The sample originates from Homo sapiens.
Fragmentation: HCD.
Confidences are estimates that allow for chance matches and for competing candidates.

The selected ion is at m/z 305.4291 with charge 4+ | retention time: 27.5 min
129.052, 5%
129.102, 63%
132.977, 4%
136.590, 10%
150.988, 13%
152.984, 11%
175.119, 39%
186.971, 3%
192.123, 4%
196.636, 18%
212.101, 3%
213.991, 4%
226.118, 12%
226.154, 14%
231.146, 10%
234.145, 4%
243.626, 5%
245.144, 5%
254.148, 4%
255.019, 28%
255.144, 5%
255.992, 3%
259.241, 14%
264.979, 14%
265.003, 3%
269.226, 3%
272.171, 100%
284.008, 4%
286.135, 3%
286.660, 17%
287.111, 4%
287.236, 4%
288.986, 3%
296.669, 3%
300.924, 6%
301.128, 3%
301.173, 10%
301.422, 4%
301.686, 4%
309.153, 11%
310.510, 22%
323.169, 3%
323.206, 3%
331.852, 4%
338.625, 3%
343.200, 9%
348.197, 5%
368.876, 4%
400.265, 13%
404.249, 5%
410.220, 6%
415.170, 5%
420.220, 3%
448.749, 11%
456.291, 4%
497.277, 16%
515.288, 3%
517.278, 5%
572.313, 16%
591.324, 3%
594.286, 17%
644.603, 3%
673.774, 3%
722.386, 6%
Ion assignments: y1 = 175.119, y2 = 272.171, y2 2+ = 136.590, y3 = 400.265, y4 = 515.288, y5 = 572.313, y5 2+ = 286.660, y6 2+ = 343.200, y8 2+ = 448.749, y9 2+ = 497.277, y9 3+ = 331.852, b2 = 226.154, b3 = 323.206, b8 2+ = 410.220, y2-NH3 = 255.144, y3-NH3 2+ = 192.123, b5-NH3 = 517.278, prec-H2O 4+ = 300.924, prec-NH3 4+ = 301.173, internal-PN = 212.101, internal-PPN = 309.153, internal-PPNLGD = 594.286, prec-NH3 4+ iso1 = 301.422
Call: PKPPNLGDKPR
Estimated probability: 0.99
Modifications: none
Molecular formula: C54H91N17O15
Bond coverage: 8 of 10
Precursor neutral mass: 1217.687 Da